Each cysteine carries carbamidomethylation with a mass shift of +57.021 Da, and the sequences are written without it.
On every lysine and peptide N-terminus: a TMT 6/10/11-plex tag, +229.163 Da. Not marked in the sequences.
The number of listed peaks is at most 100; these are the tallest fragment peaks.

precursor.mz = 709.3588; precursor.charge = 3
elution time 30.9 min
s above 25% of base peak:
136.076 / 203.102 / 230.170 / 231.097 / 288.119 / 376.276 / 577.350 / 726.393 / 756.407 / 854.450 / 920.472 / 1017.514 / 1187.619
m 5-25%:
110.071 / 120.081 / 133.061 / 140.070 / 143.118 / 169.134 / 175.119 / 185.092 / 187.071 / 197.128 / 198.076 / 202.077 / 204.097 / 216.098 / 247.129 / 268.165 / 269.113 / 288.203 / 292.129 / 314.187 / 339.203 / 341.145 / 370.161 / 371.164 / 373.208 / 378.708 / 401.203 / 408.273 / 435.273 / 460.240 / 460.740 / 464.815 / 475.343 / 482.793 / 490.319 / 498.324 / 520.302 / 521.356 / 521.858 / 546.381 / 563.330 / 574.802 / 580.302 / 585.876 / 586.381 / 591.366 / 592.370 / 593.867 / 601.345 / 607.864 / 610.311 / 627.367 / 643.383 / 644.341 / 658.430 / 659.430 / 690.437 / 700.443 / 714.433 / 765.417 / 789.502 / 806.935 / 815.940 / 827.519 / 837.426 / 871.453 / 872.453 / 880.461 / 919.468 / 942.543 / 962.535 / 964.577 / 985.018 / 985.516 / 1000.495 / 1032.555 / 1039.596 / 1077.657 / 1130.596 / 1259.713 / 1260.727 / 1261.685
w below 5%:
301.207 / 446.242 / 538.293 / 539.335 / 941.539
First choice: LSGNILHLHAEDTEYAN, 99%
Modifications: only the fixed ones; Elemental formula: C90[13C]4H145N24[15N]O31; Matched intensity: 24%; Bonds covered: 12 of 16; Precursor neutral mass: 2125.055 Da; Termini: one end was not made by the enzyme
Ion assignments:
136.08 → imm. Y
230.17 → whole tag
756.41 → b12-H2O++
133.06 → y1
110.07 → imm. H
880.46 → b14++
806.94 → b13-H2O++
765.42 → b12++
187.07 → y2-NH3
871.45 → b14-H2O++
827.52 → b6
482.79 → b7++
607.86 → b9++
601.35 → b4
964.58 → b7
643.38 → b10++
204.10 → y2
1077.66 → b8
714.43 → b5
815.94 → b13++
539.34 → b8++

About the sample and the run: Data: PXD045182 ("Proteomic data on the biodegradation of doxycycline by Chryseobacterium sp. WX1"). The sample was taken from Chryseobacterium sp. P567. The sample: strain: WX1; material: cells; time: 24 h; medium: doxycycline degradation medium. The protease used was trypsin. Tandem mass spectra were obtained on Orbitrap Exploris 480 by means of HCD fragmentation.